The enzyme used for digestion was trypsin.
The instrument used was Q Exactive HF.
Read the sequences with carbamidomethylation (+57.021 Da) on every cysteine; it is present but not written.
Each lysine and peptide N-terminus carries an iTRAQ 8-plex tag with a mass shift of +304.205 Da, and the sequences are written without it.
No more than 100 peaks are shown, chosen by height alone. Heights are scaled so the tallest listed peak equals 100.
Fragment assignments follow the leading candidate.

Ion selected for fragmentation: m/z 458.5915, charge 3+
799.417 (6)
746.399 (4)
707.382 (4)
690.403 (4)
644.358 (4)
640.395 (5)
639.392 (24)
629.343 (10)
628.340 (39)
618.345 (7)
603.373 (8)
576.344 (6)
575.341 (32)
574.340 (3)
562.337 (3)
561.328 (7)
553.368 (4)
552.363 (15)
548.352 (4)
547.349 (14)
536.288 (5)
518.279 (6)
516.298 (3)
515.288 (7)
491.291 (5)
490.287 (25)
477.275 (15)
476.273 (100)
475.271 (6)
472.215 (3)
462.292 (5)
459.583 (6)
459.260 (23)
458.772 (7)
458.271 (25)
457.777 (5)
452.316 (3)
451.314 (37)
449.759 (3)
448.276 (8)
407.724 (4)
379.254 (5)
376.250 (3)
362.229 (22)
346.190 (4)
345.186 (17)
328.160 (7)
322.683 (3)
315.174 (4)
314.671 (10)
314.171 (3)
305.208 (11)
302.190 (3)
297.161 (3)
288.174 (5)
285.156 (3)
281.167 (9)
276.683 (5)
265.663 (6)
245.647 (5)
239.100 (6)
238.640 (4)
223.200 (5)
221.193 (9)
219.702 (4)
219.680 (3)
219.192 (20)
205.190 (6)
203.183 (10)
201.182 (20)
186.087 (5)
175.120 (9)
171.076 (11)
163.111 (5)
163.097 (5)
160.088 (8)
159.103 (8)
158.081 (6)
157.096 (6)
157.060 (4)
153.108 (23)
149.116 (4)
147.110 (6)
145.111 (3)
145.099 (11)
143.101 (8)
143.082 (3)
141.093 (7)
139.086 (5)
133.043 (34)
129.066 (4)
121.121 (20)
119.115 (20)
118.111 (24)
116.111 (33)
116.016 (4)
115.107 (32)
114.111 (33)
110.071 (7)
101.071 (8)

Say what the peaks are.
451.314 is y1 | 552.363 is y2 | 276.683 is y2++ | 639.392 is y3 | 799.417 is y4 | 362.229 is b1 | 476.273 is b2 | 575.341 is b3 | 448.276 is a2 | 547.349 is a3 | 133.043 is immonium C(cam) | 305.208 is tag ion | 114.111 is reporter | 115.107 is reporter | 116.111 is reporter | 118.111 is reporter | 119.115 is reporter | 121.121 is reporter | 452.316 is y1 iso1 | 477.275 is b2 iso1 | 548.352 is a3 iso1 | 553.368 is y2 iso1 | 576.344 is b3 iso1 | 640.395 is y3 iso1

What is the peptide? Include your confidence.
GNVCSTK
Probability correct: 0.99
Other candidates: none in contention

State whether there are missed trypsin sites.
Count: 0.

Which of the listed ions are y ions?
y1, y2, y3 and y4.